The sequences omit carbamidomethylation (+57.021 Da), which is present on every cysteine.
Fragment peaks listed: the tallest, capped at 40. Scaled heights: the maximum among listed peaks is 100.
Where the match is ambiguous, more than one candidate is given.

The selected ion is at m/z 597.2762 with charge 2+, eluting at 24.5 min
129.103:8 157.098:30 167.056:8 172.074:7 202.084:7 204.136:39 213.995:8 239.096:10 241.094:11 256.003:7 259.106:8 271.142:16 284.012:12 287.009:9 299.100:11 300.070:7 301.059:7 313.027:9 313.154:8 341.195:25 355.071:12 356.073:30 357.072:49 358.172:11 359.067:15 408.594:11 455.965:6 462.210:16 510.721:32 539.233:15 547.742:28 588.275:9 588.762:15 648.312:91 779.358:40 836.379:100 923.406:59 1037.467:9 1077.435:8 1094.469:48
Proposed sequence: VGNSGMGSYHGK
Probability correct: 99%
PTMs: none | Monoisotopic mass: 1192.5295 Da | Share of listed intensity explained: 74% | Backbone bonds with an ion: 8 of 11 | Source protein: Aldehyde dehydrogenase, dimeric NADP-preferring (ALDH3A1, P30838) | Neutral mass: 1192.538 Da | Residues the ladder does not order: G7-Y9, G11-K12
Identified fragments:
  836.379 y8
  648.312 y6
  923.406 y9
  1094.469 y11
  779.358 y7
  204.136 y2
  510.721 y10-NH3 2+
  157.098 b2
  547.742 y11 2+
  341.195 y3
  271.142 b3
  462.210 y9 2+
  588.762 parent-NH3 2+
  539.233 y11-NH3 2+
  241.094 int GNS-H2O
  358.172 b4
  1037.467 y10
  588.275 parent-H2O 2+
  129.103 a2
  259.106 int GNS
  1077.435 y11-NH3
  202.084 int NS
  172.074 int GN

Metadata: The sample analysed here came from Homo sapiens. Peptides were fragmented with HCD.